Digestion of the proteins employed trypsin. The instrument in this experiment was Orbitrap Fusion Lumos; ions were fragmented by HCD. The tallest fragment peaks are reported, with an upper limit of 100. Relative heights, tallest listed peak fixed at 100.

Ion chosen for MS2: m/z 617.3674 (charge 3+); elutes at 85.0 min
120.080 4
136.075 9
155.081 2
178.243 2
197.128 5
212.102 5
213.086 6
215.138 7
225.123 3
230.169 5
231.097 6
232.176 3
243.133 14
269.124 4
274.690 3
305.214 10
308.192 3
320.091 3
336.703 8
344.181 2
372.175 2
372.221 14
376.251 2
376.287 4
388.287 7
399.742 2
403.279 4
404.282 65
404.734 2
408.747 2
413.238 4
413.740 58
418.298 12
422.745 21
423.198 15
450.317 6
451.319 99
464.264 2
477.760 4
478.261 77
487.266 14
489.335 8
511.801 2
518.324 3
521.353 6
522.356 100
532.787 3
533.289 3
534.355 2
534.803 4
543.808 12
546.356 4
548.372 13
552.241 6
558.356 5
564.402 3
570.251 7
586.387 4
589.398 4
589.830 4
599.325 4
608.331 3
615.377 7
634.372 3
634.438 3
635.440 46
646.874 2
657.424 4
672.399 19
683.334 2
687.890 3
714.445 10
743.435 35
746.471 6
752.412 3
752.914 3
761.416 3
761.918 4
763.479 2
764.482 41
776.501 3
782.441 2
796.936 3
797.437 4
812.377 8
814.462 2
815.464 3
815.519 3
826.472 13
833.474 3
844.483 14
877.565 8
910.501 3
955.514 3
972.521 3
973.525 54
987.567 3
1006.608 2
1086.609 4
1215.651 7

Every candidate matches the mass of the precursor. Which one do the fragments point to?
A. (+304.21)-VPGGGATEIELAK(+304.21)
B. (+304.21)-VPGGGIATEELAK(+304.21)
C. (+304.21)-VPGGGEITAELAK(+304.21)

Answer: A
Matched fragment ions of the b and y series: 16 for A, 11 for B and 11 for C.

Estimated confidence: secure, 99%
Peak labels: 522.356 (y2); 451.319 (y1); 404.282 (b1); 973.525 (b8); 635.440 (y3); 764.482 (y4); 743.435 (b6); 672.399 (b5); 844.483 (b7); 243.133 (internal EI); 826.472 (b7-H2O); 305.214 (cleaved tag); 877.565 (y5); 1215.651 (b10); 615.377 (b4); 215.138 (internal EI-CO); 231.097 (internal TE); 746.471 (y4-H2O); 213.086 (internal TE-H2O); 212.102 (internal PGG); 558.356 (b3); 1086.609 (b9); 269.124 (internal PGGG); 376.287 (a1); 955.514 (b8-H2O); 225.123 (internal EI-H2O); 344.181 (internal TEI); 155.081 (internal PG); 646.874 (y10(2+)); 1006.608 (y6); 372.175 (internal EIE)